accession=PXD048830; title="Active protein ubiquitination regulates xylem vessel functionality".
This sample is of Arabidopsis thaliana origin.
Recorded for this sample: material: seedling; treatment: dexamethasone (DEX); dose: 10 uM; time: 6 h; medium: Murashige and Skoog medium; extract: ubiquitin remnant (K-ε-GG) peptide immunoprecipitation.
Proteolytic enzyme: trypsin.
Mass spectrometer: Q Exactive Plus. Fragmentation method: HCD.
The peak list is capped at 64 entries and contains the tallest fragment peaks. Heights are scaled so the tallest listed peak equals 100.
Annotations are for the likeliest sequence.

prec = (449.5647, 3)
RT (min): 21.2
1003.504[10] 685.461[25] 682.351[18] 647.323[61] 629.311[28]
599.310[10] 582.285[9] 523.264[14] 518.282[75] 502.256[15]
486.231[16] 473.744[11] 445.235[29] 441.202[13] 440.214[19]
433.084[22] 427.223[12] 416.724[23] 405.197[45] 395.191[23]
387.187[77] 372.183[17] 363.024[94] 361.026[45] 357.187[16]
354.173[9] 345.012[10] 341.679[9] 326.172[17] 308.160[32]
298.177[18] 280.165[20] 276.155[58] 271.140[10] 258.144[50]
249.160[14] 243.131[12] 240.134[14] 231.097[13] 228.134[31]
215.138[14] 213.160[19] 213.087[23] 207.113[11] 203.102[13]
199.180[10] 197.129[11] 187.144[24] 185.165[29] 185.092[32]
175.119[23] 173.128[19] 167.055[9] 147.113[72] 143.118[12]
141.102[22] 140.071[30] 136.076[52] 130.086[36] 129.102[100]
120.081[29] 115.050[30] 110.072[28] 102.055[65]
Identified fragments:
m/z 102.055: a1
m/z 129.102: y1-18
m/z 130.086: y1-17
m/z 147.113: y1
m/z 187.144: internal TI-28
m/z 197.129: internal TI-18
m/z 203.102: y3(2+)
m/z 213.087: b2-18
m/z 215.138: internal TI
m/z 228.134: internal IN
m/z 231.097: b2
m/z 243.131: internal EI
m/z 258.144: y2-18
m/z 276.155: y2
m/z 326.172: b3-18
m/z 341.679: b5-18(2+)
m/z 357.187: internal NK[GG]
m/z 387.187: y3-18
m/z 405.197: y3
m/z 440.214: b4-18
m/z 441.202: b4-17
m/z 445.235: y6(2+)
m/z 486.231: internal NK[GG]E
m/z 502.256: y7(2+)
m/z 518.282: y4
m/z 599.310: internal INK[GG]E
m/z 629.311: y5-18
m/z 647.323: y5
m/z 682.351: b5-18
m/z 1003.504: y7
Rank 1: ETINK[GG]EIEEK (high)
Mods: a diglycine remnant of ubiquitin on K5
Error: -0.2 ppm
Cleavages seen: 8 of 9
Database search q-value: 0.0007
Observed mass: 1345.672 Da
Order not fixed by the main ion series: E1-T2